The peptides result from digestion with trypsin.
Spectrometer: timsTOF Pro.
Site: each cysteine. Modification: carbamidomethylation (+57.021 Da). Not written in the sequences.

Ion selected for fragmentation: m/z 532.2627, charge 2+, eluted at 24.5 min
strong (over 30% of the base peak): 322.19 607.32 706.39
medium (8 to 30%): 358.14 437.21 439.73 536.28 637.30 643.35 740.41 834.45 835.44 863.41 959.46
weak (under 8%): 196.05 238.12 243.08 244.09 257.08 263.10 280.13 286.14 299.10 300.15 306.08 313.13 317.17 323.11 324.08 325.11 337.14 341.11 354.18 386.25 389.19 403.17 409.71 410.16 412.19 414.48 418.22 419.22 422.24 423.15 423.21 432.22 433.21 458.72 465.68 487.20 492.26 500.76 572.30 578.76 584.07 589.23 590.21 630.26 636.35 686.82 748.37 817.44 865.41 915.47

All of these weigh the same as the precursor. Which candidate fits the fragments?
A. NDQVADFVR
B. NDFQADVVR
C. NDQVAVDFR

Select C (NDQVAVDFR). b and y ions matched: 5 for A, 1 for B and 7 for C.

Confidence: confident
Annotation: {"244.09": "int(DQ)", "263.10": "int(DF)", "286.14": "int(AVD)", "322.19": "y2", "341.11": "b3-NH3", "358.14": "b3", "433.21": "int(AVDF)", "437.21": "y3", "536.28": "y4", "607.32": "y5", "706.39": "y6", "834.45": "y7"}